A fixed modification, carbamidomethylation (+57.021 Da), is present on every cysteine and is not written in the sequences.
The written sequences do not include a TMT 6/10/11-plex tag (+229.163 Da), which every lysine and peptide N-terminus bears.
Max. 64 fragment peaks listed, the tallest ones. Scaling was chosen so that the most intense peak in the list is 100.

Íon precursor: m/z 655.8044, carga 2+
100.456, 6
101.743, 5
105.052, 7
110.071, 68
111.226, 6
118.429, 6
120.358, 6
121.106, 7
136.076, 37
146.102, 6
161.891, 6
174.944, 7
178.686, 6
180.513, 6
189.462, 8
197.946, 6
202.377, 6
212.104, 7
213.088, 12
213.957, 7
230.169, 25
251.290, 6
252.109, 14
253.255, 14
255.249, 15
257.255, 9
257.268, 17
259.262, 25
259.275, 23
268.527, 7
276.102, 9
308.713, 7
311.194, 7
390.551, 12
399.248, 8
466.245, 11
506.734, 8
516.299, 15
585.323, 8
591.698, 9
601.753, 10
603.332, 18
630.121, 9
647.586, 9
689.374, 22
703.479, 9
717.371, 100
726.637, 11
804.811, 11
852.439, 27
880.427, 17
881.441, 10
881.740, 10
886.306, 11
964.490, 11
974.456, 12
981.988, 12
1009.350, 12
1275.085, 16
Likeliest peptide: QASSNYHQM[Oxidation] (0.80)
Labelled peaks: b3 (516.299) | b4 (603.332) | b5 (717.371) | b6 (880.427) | y2-H2O (276.102) | b4-H2O (585.323) | a5 (689.374) | a6 (852.439) | imm H (110.071) | imm Y (136.076) | intact tag (230.169)

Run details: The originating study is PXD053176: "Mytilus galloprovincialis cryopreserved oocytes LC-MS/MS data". Source organism: Mytilus galloprovincialis. The sample: material: oocytes; multiplexed conditions: seawater control, DMSO 1.5 M, ethylene glycol 1.5 M, each cryoprotectant with flash freezing or monitored slow freezing; fraction: 2. Proteins were subjected to digestion with trypsin. MS used: LTQ Orbitrap Elite.